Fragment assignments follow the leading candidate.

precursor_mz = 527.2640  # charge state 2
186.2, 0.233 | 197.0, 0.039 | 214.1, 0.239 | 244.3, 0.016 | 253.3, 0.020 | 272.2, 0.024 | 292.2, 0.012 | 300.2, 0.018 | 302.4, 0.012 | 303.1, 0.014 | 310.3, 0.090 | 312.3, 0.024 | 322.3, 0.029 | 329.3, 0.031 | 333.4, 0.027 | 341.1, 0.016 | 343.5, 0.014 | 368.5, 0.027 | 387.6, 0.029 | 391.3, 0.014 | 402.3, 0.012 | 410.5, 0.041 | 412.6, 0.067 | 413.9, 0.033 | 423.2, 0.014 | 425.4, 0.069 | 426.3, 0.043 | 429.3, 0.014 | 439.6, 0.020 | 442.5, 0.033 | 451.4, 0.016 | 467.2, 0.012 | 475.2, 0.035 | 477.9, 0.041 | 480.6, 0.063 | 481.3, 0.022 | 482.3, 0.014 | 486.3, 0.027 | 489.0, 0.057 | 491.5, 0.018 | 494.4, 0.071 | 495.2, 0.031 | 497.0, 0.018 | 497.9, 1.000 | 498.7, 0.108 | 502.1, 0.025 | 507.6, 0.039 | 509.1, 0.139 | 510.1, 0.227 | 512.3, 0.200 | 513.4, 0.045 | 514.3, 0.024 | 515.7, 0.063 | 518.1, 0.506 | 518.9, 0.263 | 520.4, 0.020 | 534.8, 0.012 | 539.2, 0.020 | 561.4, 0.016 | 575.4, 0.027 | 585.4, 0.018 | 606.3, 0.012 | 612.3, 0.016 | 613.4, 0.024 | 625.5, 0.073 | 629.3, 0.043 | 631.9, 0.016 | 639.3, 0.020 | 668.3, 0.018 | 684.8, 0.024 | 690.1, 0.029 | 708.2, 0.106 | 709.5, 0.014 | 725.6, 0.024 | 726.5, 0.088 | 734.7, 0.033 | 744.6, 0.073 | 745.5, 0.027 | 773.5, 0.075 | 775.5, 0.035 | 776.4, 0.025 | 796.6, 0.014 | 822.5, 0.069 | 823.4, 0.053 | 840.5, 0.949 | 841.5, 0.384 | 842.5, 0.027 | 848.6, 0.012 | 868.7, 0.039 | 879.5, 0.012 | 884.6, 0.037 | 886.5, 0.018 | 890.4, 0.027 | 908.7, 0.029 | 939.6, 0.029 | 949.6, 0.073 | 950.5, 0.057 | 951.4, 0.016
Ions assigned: y3 +DYK at 425.4, y4 +S at 512.3, y5 +L at 625.5, y6 +T at 726.5, y7 +N at 840.5, y8 +V at 939.6, b2 +NV at 214.1, b7 at 744.6, y4-H2O at 494.4, y7-H2O at 822.5, a2 at 186.2, y2 or b3-H2O at 310.3, prec-H2O++ at 518.1, y4 13C at 513.4, b7 13C at 745.5, y7 13C at 841.5
Best candidate: NVNTLSDYK
Estimated confidence: 99%
Elemental formula: C45H72N12O17 | Calculated monoisotopic mass: 1052.5138 Da | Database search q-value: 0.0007 | Neutral mass: 1052.513 Da | Residues the ladder does not order: Y8-K9

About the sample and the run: Organisms in this study: Bathymodiolus thermophilus and Bathymodiolus azoricus. The sample was digested using trypsin. Low-resolution MS/MS; allow 0.5 m/z on fragment masses.